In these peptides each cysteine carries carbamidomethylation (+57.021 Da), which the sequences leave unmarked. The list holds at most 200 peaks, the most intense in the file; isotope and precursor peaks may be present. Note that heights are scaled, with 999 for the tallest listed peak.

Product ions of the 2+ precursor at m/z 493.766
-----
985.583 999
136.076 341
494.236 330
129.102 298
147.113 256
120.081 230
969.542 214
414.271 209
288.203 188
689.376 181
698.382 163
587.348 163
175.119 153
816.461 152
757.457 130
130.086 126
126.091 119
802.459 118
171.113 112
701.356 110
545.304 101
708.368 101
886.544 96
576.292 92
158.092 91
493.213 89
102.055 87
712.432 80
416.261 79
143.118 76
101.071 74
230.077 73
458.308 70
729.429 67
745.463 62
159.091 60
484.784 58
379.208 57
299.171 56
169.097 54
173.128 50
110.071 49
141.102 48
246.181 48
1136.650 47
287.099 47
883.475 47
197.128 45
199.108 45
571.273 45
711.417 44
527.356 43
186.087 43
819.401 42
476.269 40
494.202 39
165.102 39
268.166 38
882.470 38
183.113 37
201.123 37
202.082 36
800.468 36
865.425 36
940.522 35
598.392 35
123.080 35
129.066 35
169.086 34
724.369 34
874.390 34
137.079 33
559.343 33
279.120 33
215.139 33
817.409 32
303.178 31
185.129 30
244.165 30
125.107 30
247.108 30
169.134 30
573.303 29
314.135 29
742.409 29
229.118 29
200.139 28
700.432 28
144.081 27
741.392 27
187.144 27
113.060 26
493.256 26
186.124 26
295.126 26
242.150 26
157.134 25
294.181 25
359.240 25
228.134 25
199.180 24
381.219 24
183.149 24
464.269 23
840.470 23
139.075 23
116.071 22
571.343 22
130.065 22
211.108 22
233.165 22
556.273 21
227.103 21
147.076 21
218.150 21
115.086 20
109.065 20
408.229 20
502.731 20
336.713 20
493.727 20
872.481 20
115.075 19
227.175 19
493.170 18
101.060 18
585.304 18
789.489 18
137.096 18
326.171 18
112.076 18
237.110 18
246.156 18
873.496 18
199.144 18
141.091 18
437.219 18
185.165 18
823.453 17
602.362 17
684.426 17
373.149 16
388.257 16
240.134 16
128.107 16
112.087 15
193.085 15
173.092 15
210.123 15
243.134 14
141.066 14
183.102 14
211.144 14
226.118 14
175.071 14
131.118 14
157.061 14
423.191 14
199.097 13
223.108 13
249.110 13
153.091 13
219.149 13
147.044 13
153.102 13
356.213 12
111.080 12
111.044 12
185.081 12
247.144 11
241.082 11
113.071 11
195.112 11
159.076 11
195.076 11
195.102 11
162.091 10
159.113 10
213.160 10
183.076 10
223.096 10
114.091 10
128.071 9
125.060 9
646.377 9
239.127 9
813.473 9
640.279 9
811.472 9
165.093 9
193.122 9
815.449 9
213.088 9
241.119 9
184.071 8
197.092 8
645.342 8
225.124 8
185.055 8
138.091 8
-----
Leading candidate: NDGLEVLAR
Posterior probability: 90%
Also possible: none close
Mods: none; Elemental formula: C41H71N13O15; Calculated mass: 985.5193 Da; Matched intensity: 10%; Cleavages seen: 8 of 8; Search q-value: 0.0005; Observed mass: 985.517 Da
Annotated peaks:
587.35 y5
175.12 y1
757.46 y7
158.09 y1-NH3
102.06 E immonium
230.08 b2
458.31 y4
287.10 b3
202.08 a2
700.43 y6
294.18 y5²⁺
359.24 y3
872.48 y8
246.16 y2
112.09 R-NH3 immonium

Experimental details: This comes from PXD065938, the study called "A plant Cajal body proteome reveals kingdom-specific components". The analysed material came from Nicotiana benthamiana. The protease here was trypsin. The peak lists were processed by MaxQuant, which moves fragments of known charge to their 1+ m/z.